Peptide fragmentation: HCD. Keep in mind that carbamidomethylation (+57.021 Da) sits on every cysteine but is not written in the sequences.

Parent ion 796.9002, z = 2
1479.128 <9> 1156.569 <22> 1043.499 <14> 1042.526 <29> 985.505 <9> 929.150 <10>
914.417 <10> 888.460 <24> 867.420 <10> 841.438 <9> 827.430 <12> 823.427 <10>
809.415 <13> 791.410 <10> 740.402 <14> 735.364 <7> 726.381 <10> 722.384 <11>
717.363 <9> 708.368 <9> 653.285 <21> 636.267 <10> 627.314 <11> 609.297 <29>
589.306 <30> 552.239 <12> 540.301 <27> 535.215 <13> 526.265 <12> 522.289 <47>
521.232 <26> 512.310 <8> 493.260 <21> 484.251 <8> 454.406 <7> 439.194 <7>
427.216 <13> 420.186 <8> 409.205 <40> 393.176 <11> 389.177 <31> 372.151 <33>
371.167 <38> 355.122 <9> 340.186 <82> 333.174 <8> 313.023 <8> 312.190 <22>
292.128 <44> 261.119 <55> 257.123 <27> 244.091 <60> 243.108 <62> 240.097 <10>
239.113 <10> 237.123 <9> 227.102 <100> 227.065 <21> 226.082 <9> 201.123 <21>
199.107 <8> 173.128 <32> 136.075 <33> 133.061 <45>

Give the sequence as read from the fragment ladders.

The neutral mass is 1591.786 Da for the 2+ precursor at m/z 796.9002.

With water plus a proton (19.018) as the starting point, the y ladder from the C-terminus reads:
y1 133.061: +114.043 = N
y2 261.119: +128.058 = Q
y3 389.177: +128.058 = Q
y4 552.239: +163.062 = Y
y5 653.285: +101.046 = T
y7 867.420: +214.135 = possibly L/I + T
MH+ - last y ion: 725.37 = unidentified residues

b series, N-terminal end first, starting from the mass of a proton (1.007):
b2 201.123: +200.116 = possibly L/I + S, or T + V
b4 427.216: +226.093 = possibly E + P
b5 540.301: +113.085 = L/I
b6 726.381: +186.080 = W
b7 827.430: +101.049 = T

The complement of y 653.285 lies 113.09 from b 827.430: L/I

Sequence with mass gaps: [200.116 Da][226.093 Da]LWTLTYQQN. Any L could be I.

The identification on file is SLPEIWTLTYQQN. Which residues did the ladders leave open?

Gap 200.116 -> SL (200.116)
Gap 226.093 -> PE (226.095)
Whole peptide: calculated 1591.788 Da, measured 1591.786.

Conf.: 99%
Marked peaks:
133.061  y1
136.075  immonium Y
173.128  a2
201.123  b2
243.108  y2-18
244.091  y2-17
261.119  y2
340.186  LPE internal
371.167  y3-18
372.151  y3-17
389.177  y3
393.176  TYQ internal
409.205  b4-18
420.186  YQQ internal
427.216  b4
512.310  a5
521.232  TYQQ internal
522.289  b5-18
526.265  PEIW internal
535.215  y4-17
540.301  b5
552.239  y4
627.314  PEIWT internal
636.267  y5-17
653.285  y5
708.368  b6-18
726.381  b6
809.415  b7-18
827.430  b7
867.420  y7